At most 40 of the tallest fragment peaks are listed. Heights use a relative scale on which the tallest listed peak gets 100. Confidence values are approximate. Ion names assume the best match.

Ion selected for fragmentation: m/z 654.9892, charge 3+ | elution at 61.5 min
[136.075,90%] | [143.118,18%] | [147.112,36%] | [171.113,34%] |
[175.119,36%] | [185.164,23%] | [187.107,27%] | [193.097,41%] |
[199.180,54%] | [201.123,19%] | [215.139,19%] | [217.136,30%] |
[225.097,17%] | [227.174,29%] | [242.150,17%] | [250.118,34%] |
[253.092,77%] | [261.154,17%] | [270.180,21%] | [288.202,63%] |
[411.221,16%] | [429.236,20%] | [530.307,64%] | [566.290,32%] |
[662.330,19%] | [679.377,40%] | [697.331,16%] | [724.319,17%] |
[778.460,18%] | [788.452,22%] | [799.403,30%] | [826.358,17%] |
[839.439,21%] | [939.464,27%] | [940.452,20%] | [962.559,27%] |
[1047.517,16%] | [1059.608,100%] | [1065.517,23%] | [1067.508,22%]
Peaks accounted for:
mz,ion
175.119,y1
288.202,y2
566.290,y4
679.377,y5
227.174,b2
199.180,a2
136.075,immonium Y
Peptide call: LLVSGHEDSSC[+57.0215]VLYDIR 0.90
Molecular formula: C84H135N23O29S
Precursor error: -3.0 ppm
Share of listed intensity explained: 27%
Cleavages seen: 5 of 16
Observed mass: 1961.946 Da

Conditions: Species sampled: Nasonia vitripennis. The protease used was trypsin. MS/MS acquired on Q Exactive HF.